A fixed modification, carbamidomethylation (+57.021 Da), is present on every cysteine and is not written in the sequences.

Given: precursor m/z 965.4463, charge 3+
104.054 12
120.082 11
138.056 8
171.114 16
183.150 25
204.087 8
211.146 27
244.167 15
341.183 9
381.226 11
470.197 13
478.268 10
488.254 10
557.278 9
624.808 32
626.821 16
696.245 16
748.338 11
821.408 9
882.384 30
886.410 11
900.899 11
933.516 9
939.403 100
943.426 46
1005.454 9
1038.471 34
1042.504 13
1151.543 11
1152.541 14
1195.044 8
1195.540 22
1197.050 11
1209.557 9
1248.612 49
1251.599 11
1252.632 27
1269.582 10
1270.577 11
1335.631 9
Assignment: LGSTFSLDTSMSMNSSPLVGPECDHPK - probable
Mods: only the fixed ones | Calculated monoisotopic mass: 2893.2932 Da | Error: +8.2 ppm | Explained intensity: 67% | Source protein: E3 ubiquitin-protein ligase CBL (CBL, P22681) | Position in protein: 637-663 | Organism: Homo sapiens
Peak annotations:
- y2 +PK, 244.17
- y3 +H, 381.23
- y7, 882.38
- y8 +G, 939.40
- y9 +V, 1038.47
- y11 +PL, 1248.61
- y11 2+, 624.81
- y12 +S, 1335.63
- y17 2+, 943.43
- y22 2+, 1195.04
- b2 +LG, 171.11
- b8, 821.41
- b4-H2O, 341.18
- b5-H2O, 488.25
- b12-H2O, 1209.56
- int(PL-CO), 183.15
- int(PL), 211.15
- imm(M), 104.05
- imm(F), 120.08
- y22 2+ isotope, 1195.54

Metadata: Sample origin: Homo sapiens. Sample details: extract: whole proteome; method: triplex SILAC (light/medium/heavy), basic reversed-phase fractionation, Q Exactive; silac mix: light DMSO, medium lenalidomide 1 uM, heavy lenalidomide 10 uM; fraction: 15. The peptides result from digestion with trypsin. MS2 fragmentation method: HCD.